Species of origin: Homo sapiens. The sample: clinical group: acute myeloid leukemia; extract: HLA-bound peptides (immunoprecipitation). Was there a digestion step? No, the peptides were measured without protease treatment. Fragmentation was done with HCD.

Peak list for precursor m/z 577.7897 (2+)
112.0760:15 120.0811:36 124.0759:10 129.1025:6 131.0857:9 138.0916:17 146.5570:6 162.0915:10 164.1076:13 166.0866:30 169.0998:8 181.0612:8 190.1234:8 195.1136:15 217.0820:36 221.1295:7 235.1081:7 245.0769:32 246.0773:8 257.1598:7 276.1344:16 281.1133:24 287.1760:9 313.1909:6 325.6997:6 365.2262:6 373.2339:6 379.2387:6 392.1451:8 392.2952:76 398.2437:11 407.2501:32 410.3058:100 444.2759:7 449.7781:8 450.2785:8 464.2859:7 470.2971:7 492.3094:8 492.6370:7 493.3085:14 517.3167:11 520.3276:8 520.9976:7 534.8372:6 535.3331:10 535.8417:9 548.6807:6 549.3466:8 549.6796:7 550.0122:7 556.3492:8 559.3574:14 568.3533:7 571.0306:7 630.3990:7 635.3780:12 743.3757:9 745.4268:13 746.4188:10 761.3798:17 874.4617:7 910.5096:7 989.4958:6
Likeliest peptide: DEFQKILDF
Match probability: 99%
Modifications: none
Elemental formula: C54H79N11O17
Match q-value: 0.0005
Assigned peaks: 166.0866 -> y1 +F, 281.1133 -> y2 +D, 635.3780 -> y5 +KIL, 910.5096 -> y7 +FQ, 245.0769 -> b2 +DE, 392.1451 -> b3 +F, 761.3798 -> b6 +QKI, 874.4617 -> b7 +L, 989.4958 -> b8 +D, 745.4268 -> y6-H2O, 743.3757 -> b6-H2O, 217.0820 -> a2, 470.2971 -> internal-KILD, 517.3167 -> internal-FQKI, 120.0811 -> imm. F